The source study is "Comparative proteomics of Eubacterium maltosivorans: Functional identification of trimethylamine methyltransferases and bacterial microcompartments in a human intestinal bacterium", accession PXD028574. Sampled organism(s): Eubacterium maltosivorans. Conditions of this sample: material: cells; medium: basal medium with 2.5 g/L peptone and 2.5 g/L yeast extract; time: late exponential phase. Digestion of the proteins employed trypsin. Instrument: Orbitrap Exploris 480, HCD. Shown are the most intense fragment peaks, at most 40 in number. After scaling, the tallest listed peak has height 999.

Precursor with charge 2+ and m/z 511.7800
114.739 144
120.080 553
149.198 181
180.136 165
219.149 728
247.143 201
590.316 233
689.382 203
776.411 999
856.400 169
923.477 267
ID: VFSVEAATAK (confidence 90%)
Formula: C46H75N11O15; Theoretical neutral mass: 1021.5444 Da; Precursor mass error: +1.0 ppm; Share of listed intensity explained: 83%; Bonds covered: 4 of 9; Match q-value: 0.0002; Protein: Acyl-CoA dehydrogenase (CPZ25_015210, A0A4P9CAK9); Position in protein: 311-320; Protein's organism: Eubacterium maltosivorans; Precursor neutral mass: 1021.545 Da; Order not shown by the fragments: E5-K10
Ion assignments: 120.080 = immonium F, 219.149 = a2, 247.143 = b2, 590.316 = y6, 689.382 = y7, 776.411 = y8, 923.477 = y9